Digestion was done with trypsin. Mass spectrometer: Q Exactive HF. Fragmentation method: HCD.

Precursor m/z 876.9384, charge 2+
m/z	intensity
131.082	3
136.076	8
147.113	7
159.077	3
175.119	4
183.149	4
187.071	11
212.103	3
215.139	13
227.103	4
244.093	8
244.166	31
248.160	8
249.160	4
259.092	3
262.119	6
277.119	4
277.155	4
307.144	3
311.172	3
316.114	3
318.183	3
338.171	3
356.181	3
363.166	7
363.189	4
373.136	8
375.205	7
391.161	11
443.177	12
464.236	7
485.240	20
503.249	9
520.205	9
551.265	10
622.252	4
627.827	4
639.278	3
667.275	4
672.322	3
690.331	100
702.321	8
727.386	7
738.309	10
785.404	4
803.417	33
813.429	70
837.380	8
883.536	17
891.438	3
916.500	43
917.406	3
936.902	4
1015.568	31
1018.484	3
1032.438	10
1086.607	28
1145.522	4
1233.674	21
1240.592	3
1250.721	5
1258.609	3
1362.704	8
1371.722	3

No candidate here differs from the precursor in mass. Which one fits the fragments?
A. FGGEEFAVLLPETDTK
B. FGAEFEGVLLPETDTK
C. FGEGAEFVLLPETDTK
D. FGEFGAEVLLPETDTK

Choice A, FGGEEFAVLLPETDTK.

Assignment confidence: 99%
Fragment ions:
mz,ion
147.113,y1
159.077,internal GE-CO
187.071,internal GE
227.103,internal PE
244.093,internal GGE
248.160,y2
259.092,internal EE
262.119,b3
277.119,internal EF
316.114,internal GEE
318.183,internal FAV
363.166,a4
363.189,y3
373.136,internal GGEE
391.161,b4
443.177,internal PETD
464.236,y4
520.205,b5
639.278,a6
667.275,b6
672.322,y6-H2O
690.331,y6
738.309,b7
785.404,y7-H2O
803.417,y7
837.380,b8
916.500,y8
1015.568,y9
1086.607,y10
1233.674,y11
1362.704,y12